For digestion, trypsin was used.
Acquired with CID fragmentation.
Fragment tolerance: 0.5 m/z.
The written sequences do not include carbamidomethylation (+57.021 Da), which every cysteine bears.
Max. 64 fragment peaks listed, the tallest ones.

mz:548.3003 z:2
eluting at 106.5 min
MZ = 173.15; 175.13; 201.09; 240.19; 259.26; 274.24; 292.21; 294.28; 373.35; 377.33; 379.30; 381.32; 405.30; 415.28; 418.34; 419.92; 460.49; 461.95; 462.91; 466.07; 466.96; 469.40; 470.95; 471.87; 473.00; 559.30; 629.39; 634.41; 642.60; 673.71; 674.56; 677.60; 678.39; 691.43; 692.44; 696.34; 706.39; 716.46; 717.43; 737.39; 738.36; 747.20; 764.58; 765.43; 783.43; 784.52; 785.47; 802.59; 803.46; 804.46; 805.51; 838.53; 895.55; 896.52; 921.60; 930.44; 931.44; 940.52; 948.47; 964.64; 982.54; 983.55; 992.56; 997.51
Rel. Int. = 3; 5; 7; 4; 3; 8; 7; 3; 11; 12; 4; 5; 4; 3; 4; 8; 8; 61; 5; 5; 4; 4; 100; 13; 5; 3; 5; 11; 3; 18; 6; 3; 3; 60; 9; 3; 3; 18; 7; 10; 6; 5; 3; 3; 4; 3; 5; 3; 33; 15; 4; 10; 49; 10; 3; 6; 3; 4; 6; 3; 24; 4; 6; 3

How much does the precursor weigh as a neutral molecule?
Taking the proton mass 1.00728 off the m/z and then multiplying by 2 gives 1094.586 Da.

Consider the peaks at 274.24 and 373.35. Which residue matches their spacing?
The difference is 99.11, which corresponds to valine (V), residue mass 99.07.

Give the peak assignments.
691.43 is y6, 895.55 is y8, 982.54 is y9, 377.33 is a4, 634.41 is y5, 373.35 is y3, 896.52 is y8 M+1, 838.53 is y7, 692.44 is y6 M+1, 419.92 is y7 2+, 274.24 is y2, 201.09 is b2, 175.13 is y1, 405.30 is b4, 983.55 is y9 M+1, 240.19 is b3-H2O, 706.39 is b7-NH3, 173.15 is a2, 559.30 is b6-NH3, 921.60 is b9

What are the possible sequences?
ISGFGNFVVR
Confidence: very high, 99%
Other possibilities: -